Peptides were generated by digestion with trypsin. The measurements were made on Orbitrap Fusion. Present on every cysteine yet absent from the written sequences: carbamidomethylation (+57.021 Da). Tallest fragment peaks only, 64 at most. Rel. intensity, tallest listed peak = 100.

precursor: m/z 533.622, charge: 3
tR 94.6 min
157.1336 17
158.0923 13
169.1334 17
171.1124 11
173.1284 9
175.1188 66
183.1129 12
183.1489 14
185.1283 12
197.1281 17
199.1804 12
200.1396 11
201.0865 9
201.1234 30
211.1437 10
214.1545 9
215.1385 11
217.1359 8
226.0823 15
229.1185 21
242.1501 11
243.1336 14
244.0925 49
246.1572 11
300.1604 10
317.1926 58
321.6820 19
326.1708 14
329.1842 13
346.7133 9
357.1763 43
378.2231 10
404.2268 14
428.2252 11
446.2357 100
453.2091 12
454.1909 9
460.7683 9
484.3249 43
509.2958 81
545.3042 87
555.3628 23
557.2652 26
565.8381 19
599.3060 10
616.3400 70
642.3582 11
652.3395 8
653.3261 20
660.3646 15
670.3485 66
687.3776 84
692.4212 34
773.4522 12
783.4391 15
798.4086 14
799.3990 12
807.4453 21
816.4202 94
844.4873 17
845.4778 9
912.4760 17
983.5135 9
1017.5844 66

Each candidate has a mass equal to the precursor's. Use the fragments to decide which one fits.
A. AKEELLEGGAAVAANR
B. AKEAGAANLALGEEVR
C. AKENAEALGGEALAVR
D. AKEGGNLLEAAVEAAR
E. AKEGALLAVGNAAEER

Answer: D
The b and y ions that match come to 3 for A, 6 for B, 3 for C, 15 for D and 3 for E.

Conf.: 99%
Explained peaks: 158.09 y1-NH3+ | 171.11 AV internal | 175.12 y1+ | 183.11 b2-NH3+ | 200.14 b2+ | 201.09 EA internal | 201.12 VE-CO internal | 215.14 LE-CO internal | 226.08 EGG-H2O internal | 229.12 VE internal | 242.15 AAV internal | 243.13 LE internal | 244.09 EGG internal | 246.16 y2+ | 300.16 y6-NH3++ | 317.19 y3+ | 329.18 b3+ | 428.23 y4-H2O+ | 446.24 y4+ | 545.30 y5+ | 557.27 b6+ | 616.34 y6+ | 642.36 a7+ | 652.34 b7-H2O+ | 653.33 b7-NH3+ | 670.35 b7+ | 687.38 y7+ | 783.44 b8+ | 798.41 y8-H2O+ | 799.40 y8-NH3+ | 816.42 y8+ | 912.48 b9+ | 983.51 b10+